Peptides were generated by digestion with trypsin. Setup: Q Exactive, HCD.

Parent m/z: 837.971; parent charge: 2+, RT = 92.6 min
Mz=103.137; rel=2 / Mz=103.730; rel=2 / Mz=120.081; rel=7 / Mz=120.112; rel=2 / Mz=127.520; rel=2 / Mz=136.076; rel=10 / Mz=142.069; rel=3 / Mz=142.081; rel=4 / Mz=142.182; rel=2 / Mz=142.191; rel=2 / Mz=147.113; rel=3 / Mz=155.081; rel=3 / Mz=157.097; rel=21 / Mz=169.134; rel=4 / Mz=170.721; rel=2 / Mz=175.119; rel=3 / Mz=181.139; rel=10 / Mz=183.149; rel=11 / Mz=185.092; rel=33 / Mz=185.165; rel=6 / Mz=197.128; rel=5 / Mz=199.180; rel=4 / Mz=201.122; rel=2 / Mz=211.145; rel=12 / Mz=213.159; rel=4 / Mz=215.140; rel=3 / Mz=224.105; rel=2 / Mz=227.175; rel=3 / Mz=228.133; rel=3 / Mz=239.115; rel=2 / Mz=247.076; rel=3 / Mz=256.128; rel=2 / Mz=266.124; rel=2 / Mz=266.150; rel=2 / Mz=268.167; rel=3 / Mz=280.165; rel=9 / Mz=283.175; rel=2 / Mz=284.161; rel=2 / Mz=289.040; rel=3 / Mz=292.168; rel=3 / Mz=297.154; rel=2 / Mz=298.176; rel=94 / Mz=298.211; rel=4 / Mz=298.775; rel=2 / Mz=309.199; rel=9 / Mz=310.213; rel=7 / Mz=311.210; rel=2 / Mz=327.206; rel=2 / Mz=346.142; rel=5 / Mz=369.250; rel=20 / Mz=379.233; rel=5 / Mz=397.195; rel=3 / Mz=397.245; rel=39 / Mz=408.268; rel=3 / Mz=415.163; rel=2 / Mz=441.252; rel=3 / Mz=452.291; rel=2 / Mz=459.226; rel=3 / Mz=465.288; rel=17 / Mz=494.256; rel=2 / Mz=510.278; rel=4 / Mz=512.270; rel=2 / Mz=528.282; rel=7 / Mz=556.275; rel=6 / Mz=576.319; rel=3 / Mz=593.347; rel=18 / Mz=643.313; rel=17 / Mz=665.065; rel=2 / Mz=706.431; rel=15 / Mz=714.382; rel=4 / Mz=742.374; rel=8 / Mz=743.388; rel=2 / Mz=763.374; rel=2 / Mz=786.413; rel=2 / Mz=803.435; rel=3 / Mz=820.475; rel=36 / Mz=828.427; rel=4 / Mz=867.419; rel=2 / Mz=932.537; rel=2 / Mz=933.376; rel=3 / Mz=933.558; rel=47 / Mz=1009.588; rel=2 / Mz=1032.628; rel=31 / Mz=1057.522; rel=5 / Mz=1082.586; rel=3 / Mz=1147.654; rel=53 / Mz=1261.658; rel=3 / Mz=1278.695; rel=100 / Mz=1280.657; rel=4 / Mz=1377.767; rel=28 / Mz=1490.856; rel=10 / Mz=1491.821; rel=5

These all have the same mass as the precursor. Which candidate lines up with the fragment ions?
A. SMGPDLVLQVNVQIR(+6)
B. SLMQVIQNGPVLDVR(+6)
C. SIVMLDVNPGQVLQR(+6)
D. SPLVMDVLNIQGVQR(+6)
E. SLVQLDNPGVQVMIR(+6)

D fits best. Totals of matched b and y ions: 1 for A, 2 for B, 4 for C, 20 for D and 2 for E.

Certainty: 0.99
Marked peaks:
  181.139 y1
  309.199 y2
  408.268 y3
  465.288 y4
  593.347 y5
  706.431 y6
  820.475 y7
  933.558 y8
  1032.628 y9
  1147.654 y10
  1278.695 y11
  1377.767 y12
  1490.856 y13
  185.092 b2
  298.176 b3
  397.245 b4
  528.282 b5
  643.313 b6
  742.374 b7
  1082.586 b10
  292.168 y2-NH3
  576.319 y5-NH3
  1261.658 y11-NH3
  280.165 b3-H2O
  379.233 b4-H2O
  510.278 b5-H2O
  157.097 a2
  369.250 a4
  714.382 a7
  183.149 int. PL-CO
  185.165 int. LV-CO
  211.145 int. PL
  213.159 int. LV
  228.133 int. LN
  247.076 int. MD
  310.213 int. PLV
  327.206 int. VLN
  346.142 int. VMD
  441.252 int. PLVM
  459.226 int. LVMD